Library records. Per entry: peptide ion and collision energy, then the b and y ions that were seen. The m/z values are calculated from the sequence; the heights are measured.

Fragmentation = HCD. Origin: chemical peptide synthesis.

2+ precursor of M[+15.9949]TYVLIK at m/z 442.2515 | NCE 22
147.113 ... 55 y1+ | 249.090 ... 30 b2+ | 260.197 ... 28 y2+ | 318.210 ... 7 y5++
373.281 ... 40 y3+ | 412.154 ... 9 b3+ | 472.349 ... 40 y4+ | 511.222 ... 11 b4+
624.306 ... 14 b5+ | 635.413 ... 100 y5+ | 736.460 ... 35 y6+ | 737.390 ... 3 b6+

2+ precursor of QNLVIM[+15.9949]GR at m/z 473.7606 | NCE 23
175.119 ... 8 y1+ | 232.140 ... 24 y2+ | 243.109 ... 28 b2+ | 296.168 ... 2 y5++
352.710 ... 2 y6++ | 356.193 ... 16 b3+ | 379.176 ... 36 y3+ | 455.261 ... 3 b4+
492.260 ... 100 y4+ | 591.328 ... 37 y5+ | 704.412 ... 13 y6+

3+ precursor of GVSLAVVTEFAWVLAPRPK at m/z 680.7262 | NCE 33
147.113 ... 7 y1+ | 157.097 ... 5 b2+ | 244.129 ... 9 b3+ | 244.166 ... 6 y2+
357.213 ... 4 b4+ | 400.267 ... 23 y3+ | 428.250 ... 15 b5+ | 497.319 ... 100 y4+
527.319 ... 4 b6+ | 568.357 ... 46 y5+ | 707.896 ... 17 y12++ | 757.430 ... 25 y13++
780.509 ... 22 y7+ | 806.964 ... 67 y14++ | 947.533 ... 5 b18++ | 966.588 ... 53 y8+
1037.625 ... 16 y9+ | 1184.694 ... 13 y10+ | 1313.736 ... 8 y11+ | 1414.784 ... 13 y12+

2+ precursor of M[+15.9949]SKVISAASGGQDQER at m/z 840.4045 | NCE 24
235.075 ... 9 b2+ | 363.170 ... 26 b3+ | 432.220 ... 18 y3+ | 462.238 ... 55 b4+
575.322 ... 46 b5+ | 723.371 ... 42 y14++ | 732.327 ... 11 y6+ | 733.391 ... 16 b7+
789.349 ... 28 y7+ | 876.381 ... 39 y8+ | 891.460 ... 10 b9+ | 947.418 ... 37 y9+
948.482 ... 9 b10+ | 1018.455 ... 39 y10+ | 1105.487 ... 100 y11+ | 1218.571 ... 78 y12+
1317.639 ... 40 y13+

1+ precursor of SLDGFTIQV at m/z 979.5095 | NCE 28
201.123 ... 18 b2+ | 246.145 ... 93 y2+ | 316.150 ... 25 b3+ | 359.229 ... 31 y3+
373.172 ... 36 b4+ | 460.277 ... 25 y4+ | 520.240 ... 41 b5+ | 621.288 ... 100 b6+
734.372 ... 49 b7+ | 862.430 ... 20 b8+

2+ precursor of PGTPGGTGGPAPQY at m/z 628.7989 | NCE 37
155.081 ... 30 b2+ | 182.081 ... 25 y1+ | 256.129 ... 25 b3+ | 310.140 ... 21 y2+
407.193 ... 100 y3+ | 467.225 ... 3 b6+ | 682.315 ... 27 b9+ | 779.368 ... 3 b10+
850.405 ... 38 b11+ | 904.416 ... 10 y10+

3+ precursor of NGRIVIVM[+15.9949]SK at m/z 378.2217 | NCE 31
147.113 ... 23 y1+ | 164.590 ... 2 b3++ | 221.132 ... 2 b4++ | 234.145 ... 42 y2+
240.628 ... 6 y4++ | 297.170 ... 2 y5++ | 328.173 ... 43 b3+ | 381.180 ... 60 y3+
441.257 ... 38 b4+ | 480.249 ... 100 y4+ | 481.297 ... 38 y8++ | 509.808 ... 12 y9++
540.325 ... 44 b5+ | 593.333 ... 49 y5+ | 653.409 ... 7 b6+ | 692.401 ... 2 y6+

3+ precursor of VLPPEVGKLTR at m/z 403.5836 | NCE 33
175.119 ... 18 y1+ | 195.129 ... 1 y3++ | 213.160 ... 13 b2+ | 276.167 ... 8 y2+
287.687 ... 1 y5++ | 337.221 ... 6 y6++ | 389.251 ... 13 y3+ | 401.743 ... 6 y7++
450.269 ... 100 y8++ | 498.795 ... 86 y9++ | 517.346 ... 4 y4+ | 574.367 ... 29 y5+
673.436 ... 34 y6+ | 802.478 ... 22 y7+ | 899.531 ... 41 y8+

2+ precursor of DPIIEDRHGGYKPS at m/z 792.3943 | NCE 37
203.103 ... 100 y2+ | 213.087 ... 43 b2+ | 326.171 ... 40 b3+ | 331.198 ... 9 y3+
439.255 ... 6 b4+ | 545.767 ... 6 b10++ | 568.298 ... 3 b5+ | 629.812 ... 3 y11++
691.347 ... 6 b12++ | 734.881 ... 6 y13++ | 739.873 ... 2 b13++ | 839.426 ... 6 b7+
901.464 ... 10 y8+ | 976.485 ... 4 b8+ | 1016.491 ... 9 y9+ | 1090.528 ... 3 b10+
1145.533 ... 15 y10+ | 1253.591 ... 6 b11+ | 1258.617 ... 20 y11+ | 1371.702 ... 4 y12+
1381.686 ... 13 b12+

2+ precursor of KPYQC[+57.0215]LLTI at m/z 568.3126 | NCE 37
132.102 ... 61 y1+ | 226.155 ... 20 b2+ | 233.150 ... 100 y2+ | 259.142 ... 8 b4++
339.157 ... 11 b5++ | 389.218 ... 7 b3+ | 502.765 ... 3 b8++ | 517.277 ... 19 b4+
677.308 ... 62 b5+ | 790.392 ... 76 b6+ | 903.476 ... 43 b7+ | 1004.523 ... 7 b8+

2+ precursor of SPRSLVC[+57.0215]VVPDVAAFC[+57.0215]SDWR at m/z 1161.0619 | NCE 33
175.119 ... 9 y1+ | 341.193 ... 2 b3+ | 361.198 ... 100 y2+ | 640.378 ... 2 b6+
870.356 ... 2 y6+ | 899.477 ... 2 b8+ | 998.545 ... 11 b9+ | 1012.431 ... 2 y8+
1069.020 ... 4 y18++ | 1111.499 ... 24 y9+ | 1210.625 ... 29 b11+ | 1309.693 ... 2 b12+
1323.579 ... 11 y11+ | 1380.730 ... 2 b13+ | 1422.647 ... 2 y12+ | 1960.926 ... 5 b18+

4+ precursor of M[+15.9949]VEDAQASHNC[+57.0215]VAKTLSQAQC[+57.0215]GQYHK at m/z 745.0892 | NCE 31
147.113 ... 7 y1+ | 247.111 ... 39 b2+ | 284.172 ... 15 y2+ | 376.154 ... 23 b3+
396.677 ... 5 y6++ | 447.235 ... 9 y3+ | 460.706 ... 4 y7++ | 491.181 ... 9 b4+
575.294 ... 3 y4+ | 603.770 ... 6 y10++ | 632.315 ... 19 y5+ | 710.670 ... 7 y18+++
710.836 ... 8 y12++ | 729.337 ... 100 b20+++ | 739.681 ... 14 y19+++ | 763.360 ... 11 y20+++
774.883 ... 5 y13++ | 792.346 ... 25 y6+ | 806.046 ... 6 y21+++ | 810.402 ... 10 y14++
829.725 ... 18 y22+++ | 868.068 ... 33 y23+++ | 911.082 ... 54 y24+++ | 920.404 ... 15 y7+
939.951 ... 6 y16++ | 944.105 ... 7 y25+++ | 991.441 ... 26 y8+ | 996.973 ... 32 y17++
1065.502 ... 5 y18++ | 1119.500 ... 7 y9+ | 1144.537 ... 9 y20++ | 1206.532 ... 18 y10+
1420.664 ... 7 y12+